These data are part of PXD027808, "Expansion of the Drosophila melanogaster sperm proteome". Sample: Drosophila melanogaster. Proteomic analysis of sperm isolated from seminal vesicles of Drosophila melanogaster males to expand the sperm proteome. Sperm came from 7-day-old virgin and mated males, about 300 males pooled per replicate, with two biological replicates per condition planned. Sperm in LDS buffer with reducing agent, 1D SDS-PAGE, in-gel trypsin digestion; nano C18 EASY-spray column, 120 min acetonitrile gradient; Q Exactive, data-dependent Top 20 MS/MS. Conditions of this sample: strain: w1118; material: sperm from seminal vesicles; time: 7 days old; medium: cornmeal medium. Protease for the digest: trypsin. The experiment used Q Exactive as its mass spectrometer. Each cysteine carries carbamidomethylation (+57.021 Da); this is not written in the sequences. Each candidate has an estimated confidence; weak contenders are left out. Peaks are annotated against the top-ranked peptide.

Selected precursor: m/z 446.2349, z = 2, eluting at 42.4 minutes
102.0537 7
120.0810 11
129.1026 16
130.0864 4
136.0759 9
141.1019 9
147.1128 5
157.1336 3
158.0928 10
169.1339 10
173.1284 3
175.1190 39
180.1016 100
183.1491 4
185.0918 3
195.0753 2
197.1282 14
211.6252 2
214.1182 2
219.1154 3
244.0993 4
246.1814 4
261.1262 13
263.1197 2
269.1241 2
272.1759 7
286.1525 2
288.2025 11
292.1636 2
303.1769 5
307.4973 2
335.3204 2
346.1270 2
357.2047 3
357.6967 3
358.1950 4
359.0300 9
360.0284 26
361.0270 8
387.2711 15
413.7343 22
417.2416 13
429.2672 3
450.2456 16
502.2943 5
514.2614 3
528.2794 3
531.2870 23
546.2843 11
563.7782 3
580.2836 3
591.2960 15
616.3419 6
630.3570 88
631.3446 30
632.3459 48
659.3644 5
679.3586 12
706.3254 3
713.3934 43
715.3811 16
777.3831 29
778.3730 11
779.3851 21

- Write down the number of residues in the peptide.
  The peptide is 7 residues long.

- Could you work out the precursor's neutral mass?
  Neutral mass = 2 × (m/z − 1.00728) = 890.455 Da.

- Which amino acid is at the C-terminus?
  R, that is, arginine.

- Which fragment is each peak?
  imm E 102.0537, y_1-NH3 158.0928, y_1 175.1190, b_2-CH4SO 197.1282, b_2 261.1262, y_2 288.2025, y_3 387.2711, y_4 502.2943, y_5 631.3446, y_6 778.3730

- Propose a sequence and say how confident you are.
  LM[Oxidation]EDVLR, 99%

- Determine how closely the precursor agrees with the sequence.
  With a calculated m/z of 446.2339, the error comes to +2.3 ppm.